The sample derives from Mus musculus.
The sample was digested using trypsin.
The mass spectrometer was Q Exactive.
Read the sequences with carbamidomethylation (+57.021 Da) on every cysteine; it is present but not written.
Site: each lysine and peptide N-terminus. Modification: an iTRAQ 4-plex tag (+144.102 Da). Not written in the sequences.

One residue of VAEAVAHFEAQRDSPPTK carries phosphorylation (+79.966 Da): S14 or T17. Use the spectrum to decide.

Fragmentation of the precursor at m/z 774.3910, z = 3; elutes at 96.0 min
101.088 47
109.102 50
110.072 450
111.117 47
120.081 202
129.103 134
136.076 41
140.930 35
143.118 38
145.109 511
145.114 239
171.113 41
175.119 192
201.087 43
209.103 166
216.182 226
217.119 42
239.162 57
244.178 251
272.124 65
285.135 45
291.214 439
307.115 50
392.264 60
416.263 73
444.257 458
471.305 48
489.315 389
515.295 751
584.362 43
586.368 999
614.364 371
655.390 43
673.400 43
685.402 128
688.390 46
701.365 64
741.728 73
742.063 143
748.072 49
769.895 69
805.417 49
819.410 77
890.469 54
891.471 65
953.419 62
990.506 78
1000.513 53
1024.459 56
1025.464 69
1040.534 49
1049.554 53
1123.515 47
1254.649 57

S14 fits y2 at 392.264, y3 at 489.315 and y4 at 586.368; the alternative, T17, fails to. The modification resides on S14; written in full, VAEAVAHFEAQRDS(ph)PPTK.

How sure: secure, 99%
Fragment matches: 110.072 is Imm-H; 120.081 is Imm-F; 143.118 is internal AV-28; 145.109 is whole tag; 171.113 is internal AV; 201.087 is internal AE; 209.103 is internal AH; 216.182 is a1; 244.178 is b1; 272.124 is internal AEA; 285.135 is internal HF; 291.214 is y1; 392.264 is y2; 416.263 is a3; 444.257 is b3; 471.305 is y3-18; 489.315 is y3; 515.295 is b4; 586.368 is y4; 614.364 is b5; 655.390 is y5-98; 685.402 is b6; 701.365 is y11-98^2; 741.728 is p-98^3; 742.063 is p-98^3 13C; 769.895 is y12-98^2; 805.417 is y13-98^2; 819.410 is b14-98^2; 890.469 is y15-98^2; 990.506 is y17-98^2; 1254.649 is y10-98